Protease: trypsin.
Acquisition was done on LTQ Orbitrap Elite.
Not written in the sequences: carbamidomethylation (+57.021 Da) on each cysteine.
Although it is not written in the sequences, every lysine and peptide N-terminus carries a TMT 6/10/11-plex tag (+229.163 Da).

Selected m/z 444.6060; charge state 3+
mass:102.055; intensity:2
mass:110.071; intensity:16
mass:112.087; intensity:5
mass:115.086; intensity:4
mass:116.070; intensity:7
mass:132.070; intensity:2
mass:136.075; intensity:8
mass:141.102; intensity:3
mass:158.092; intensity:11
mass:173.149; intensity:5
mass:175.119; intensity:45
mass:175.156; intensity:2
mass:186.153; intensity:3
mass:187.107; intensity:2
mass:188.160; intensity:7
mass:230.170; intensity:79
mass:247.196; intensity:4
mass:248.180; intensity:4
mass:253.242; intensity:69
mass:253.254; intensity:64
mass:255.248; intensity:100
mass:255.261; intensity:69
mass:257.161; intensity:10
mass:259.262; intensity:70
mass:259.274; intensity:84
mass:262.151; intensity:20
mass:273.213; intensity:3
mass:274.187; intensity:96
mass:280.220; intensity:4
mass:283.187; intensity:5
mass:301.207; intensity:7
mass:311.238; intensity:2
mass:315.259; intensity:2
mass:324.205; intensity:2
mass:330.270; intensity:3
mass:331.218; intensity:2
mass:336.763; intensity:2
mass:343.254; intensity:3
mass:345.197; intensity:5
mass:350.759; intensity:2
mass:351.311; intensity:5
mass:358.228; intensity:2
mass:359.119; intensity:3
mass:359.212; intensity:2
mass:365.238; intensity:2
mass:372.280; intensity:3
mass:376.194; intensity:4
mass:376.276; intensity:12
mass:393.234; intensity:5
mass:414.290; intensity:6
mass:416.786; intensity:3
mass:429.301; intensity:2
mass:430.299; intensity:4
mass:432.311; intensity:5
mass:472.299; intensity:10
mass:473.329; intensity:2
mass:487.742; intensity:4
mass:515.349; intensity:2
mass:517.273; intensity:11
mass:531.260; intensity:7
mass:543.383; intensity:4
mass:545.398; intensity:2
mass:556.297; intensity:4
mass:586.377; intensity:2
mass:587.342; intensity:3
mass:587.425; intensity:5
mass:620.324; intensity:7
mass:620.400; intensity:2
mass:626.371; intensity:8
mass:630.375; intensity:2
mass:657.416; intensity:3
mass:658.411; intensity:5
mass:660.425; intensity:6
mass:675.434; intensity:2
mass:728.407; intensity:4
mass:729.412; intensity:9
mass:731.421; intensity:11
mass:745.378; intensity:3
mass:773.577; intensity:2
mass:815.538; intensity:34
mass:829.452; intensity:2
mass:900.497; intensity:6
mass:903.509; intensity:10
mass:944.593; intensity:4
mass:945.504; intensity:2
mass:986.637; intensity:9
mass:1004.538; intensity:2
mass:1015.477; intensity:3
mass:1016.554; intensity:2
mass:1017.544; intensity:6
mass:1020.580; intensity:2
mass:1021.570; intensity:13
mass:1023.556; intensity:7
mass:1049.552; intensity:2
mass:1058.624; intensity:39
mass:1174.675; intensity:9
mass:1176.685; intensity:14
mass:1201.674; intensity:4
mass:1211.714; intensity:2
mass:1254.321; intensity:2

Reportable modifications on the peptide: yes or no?
No, there is none to report.

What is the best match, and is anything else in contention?
KIDQDVR
Assignment confidence: 95%

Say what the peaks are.
112.087 R-NH3 immonium, 158.092 y1-NH3, 175.119 y1, 230.170 intact tag, 257.161 y2-NH3, 274.187 y2, 350.759 b2(2+), 359.119 int(DQD), 472.299 b4(2+), 517.273 y4, 587.425 b1, 745.378 y6, 815.538 b3, 1058.624 b5

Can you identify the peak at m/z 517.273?
It is y4 at m/z 517.273: the last 4 residues (QDVR), charge 1+.

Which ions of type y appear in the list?
y1, y2, y4 and y6.